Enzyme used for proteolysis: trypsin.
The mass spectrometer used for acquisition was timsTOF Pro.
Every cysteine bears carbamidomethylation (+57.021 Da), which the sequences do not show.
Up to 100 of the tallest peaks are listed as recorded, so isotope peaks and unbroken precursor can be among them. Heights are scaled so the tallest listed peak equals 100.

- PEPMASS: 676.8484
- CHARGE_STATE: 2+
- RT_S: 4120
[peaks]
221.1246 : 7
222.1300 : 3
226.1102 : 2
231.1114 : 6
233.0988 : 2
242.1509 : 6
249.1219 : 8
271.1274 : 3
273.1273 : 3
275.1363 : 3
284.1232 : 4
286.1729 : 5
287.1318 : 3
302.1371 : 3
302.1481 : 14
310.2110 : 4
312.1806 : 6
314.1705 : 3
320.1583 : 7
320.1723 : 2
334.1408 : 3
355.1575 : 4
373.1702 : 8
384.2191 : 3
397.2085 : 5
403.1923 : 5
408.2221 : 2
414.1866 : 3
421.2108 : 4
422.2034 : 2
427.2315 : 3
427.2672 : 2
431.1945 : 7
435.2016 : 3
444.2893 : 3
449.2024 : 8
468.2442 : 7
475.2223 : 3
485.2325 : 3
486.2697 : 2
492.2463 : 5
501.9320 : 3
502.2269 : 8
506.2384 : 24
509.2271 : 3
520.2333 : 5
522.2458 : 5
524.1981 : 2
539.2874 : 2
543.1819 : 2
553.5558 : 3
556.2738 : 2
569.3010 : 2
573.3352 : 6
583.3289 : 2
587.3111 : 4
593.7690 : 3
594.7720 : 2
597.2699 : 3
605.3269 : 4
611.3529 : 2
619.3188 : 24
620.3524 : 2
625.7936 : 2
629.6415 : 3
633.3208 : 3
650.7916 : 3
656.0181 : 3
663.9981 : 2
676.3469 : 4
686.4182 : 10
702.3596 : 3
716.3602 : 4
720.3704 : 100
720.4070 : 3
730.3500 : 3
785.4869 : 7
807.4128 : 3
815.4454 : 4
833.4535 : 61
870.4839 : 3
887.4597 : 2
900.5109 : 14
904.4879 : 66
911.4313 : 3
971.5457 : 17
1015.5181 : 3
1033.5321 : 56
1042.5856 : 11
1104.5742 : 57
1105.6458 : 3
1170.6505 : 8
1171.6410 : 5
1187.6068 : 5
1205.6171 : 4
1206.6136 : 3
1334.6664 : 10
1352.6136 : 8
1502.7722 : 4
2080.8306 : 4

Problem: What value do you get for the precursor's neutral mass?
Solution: By the relation M = (m/z − 1.00728) × 2, M is 1351.682 Da.

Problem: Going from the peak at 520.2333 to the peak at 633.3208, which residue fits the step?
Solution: Delta = 113.0875; match: leucine or isoleucine (L/I) (residue mass 113.0841).

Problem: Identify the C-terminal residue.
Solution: R (arginine).

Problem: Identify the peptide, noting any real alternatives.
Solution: FTAEALTLAMER
Reliability: 99%

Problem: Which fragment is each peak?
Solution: 221.12 (a2) | 231.11 (b2-H2O) | 249.12 (b2) | 286.17 (int(ALT)) | 287.13 (y2-NH3) | 302.15 (b3-H2O) | 314.17 (int(EAL)) | 320.16 (b3) | 373.17 (int(TAEA)) | 408.22 (y7-H2O²⁺) | 431.19 (b4-H2O) | 435.20 (y3) | 449.20 (b4) | 492.25 (a5) | 502.23 (b5-H2O) | 506.24 (y4) | 520.23 (b5) | 605.33 (a6) | 619.32 (y5) | 633.32 (b6) | 702.36 (y6-H2O) | 716.36 (b7-H2O) | 720.37 (y6) | 815.45 (y7-H2O) | 833.45 (y7) | 887.46 (y8-NH3) | 904.49 (y8) | 1015.52 (y9-H2O) | 1033.53 (y9) | 1104.57 (y10) | 1187.61 (y11-H2O) | 1205.62 (y11) | 1206.61 (y11 13C)

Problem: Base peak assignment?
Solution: The ion observed at m/z 720.3704 is y6. It represents the last 6 residues (TLAMER), charge 1+.

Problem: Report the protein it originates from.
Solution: Proteasome subunit beta (A0A8C1WEI0, Cyprinus carpio), residues 187 to 198 (other genes whose proteins hold it: 4).

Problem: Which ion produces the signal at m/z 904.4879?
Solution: The ion at m/z 904.4879 is y8, corresponding to the last 8 residues (ALTLAMER), charge 1+.